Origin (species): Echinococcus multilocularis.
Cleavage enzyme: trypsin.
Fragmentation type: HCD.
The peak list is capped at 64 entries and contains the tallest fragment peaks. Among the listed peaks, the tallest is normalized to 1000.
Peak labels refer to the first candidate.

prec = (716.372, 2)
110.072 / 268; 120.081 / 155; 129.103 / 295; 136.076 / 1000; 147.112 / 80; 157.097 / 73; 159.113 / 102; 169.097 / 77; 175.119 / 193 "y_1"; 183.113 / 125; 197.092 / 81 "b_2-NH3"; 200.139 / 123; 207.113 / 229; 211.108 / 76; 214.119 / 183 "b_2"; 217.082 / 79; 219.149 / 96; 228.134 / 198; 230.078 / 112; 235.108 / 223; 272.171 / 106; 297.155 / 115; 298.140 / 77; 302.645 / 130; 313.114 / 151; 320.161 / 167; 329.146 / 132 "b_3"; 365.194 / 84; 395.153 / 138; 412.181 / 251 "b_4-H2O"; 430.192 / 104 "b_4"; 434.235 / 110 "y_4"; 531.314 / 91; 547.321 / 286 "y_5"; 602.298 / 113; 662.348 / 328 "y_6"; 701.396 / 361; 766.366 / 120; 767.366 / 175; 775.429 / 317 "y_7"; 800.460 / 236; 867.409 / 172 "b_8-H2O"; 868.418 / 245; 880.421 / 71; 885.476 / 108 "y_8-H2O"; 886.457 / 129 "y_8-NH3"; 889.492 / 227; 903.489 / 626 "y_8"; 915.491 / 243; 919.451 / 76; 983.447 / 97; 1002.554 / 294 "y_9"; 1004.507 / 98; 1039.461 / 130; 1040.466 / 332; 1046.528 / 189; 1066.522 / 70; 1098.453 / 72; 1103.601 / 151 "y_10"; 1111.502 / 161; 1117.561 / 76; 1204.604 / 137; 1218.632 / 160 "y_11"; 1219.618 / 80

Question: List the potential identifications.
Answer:
1) VNDTVQIDLTTGR - 0.90

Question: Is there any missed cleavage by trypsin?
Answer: There are none.

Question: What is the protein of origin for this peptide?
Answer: 40S ribosomal protein S4 (A0A068Y6Z3), residues 157 to 169.

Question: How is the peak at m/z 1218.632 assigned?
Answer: It is y_11 at m/z 1218.632: the last 11 residues (DTVQIDLTTGR), charge 1+.

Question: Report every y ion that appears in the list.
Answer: y1, y4, y5, y6, y7, y8, y9, y10 and y11.